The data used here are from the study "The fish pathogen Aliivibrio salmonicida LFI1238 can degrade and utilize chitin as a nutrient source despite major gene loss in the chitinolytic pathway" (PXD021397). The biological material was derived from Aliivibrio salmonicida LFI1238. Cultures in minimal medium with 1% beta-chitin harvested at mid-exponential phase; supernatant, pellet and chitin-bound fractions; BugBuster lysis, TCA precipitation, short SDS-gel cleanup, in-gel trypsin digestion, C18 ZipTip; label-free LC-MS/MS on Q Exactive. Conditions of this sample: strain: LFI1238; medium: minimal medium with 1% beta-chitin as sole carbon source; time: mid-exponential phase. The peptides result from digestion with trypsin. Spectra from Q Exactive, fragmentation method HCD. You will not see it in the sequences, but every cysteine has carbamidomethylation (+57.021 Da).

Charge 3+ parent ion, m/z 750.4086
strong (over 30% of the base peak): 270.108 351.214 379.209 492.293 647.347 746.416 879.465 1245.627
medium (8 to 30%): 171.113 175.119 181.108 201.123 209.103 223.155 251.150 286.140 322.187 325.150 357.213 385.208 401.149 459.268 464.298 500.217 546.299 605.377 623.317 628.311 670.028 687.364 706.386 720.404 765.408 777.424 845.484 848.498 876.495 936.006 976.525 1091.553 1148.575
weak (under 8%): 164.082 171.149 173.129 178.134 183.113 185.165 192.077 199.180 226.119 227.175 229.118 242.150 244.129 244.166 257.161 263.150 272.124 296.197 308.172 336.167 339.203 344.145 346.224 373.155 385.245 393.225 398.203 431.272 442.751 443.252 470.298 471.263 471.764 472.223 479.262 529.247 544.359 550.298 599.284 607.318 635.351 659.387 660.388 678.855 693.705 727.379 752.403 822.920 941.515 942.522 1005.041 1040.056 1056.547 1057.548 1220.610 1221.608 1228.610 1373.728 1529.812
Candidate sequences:
1. AVAHILDGVKPGDMVVTSGQVR, probability 0.99
Theoretical neutral mass: 2248.1998 Da; Precursor error: +1.9 ppm; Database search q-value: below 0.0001; Protein: Multidrug transporter, HlyD family (VSAL_I0090, B6EP36); Protein positions: 323-344; Organism: Aliivibrio salmonicida
Matched peaks: 171.11 is b2 | 173.13 is int(VT-28) | 175.12 is y1 | 181.11 is int(AH-28) | 183.11 is int(VT-18) | 199.18 is int(IL-28) | 201.12 is int(VT) | 209.10 is int(AH) | 223.16 is int(HI-28) | 227.18 is int(IL) | 229.12 is int(LD) | 242.15 is b3 | 251.15 is int(HI) | 257.16 is y2-17 | 270.11 is int(PGD) | 272.12 is int(DGV) | 286.14 is int(LDG) | 308.17 is int(VAH) | 322.19 is int(AHI) | 351.21 is a4 | 379.21 is b4 | 385.21 is int(LDGV) | 398.20 is int(KPGD) | 401.15 is int(PGDM) | 459.27 is y4 | 464.30 is a5 | 479.26 is int(HILD) | 492.29 is b5 | 500.22 is int(PGDMV) | 546.30 is y5 | 599.28 is int(PGDMVV) | 605.38 is b6 | 623.32 is y12(2+) | 647.35 is y6 | 670.03 is y19(3+) | 678.86 is y13-17(2+) | 687.36 is y13(2+) | 693.71 is y20(3+) | 720.40 is b7 | 746.42 is y7 | 752.40 is b15(2+) | 765.41 is y15(2+) | 777.42 is b8 | 822.92 is y16(2+) | 845.48 is y8 | 848.50 is a9 | 876.50 is b9 | 879.47 is y17(2+) | 936.01 is y18(2+) | 976.53 is y9 | 1040.06 is y20(2+) | 1091.55 is y10 | 1148.58 is y11 | 1228.61 is y12-17 | 1245.63 is y12 | 1373.73 is y13 | 1529.81 is y15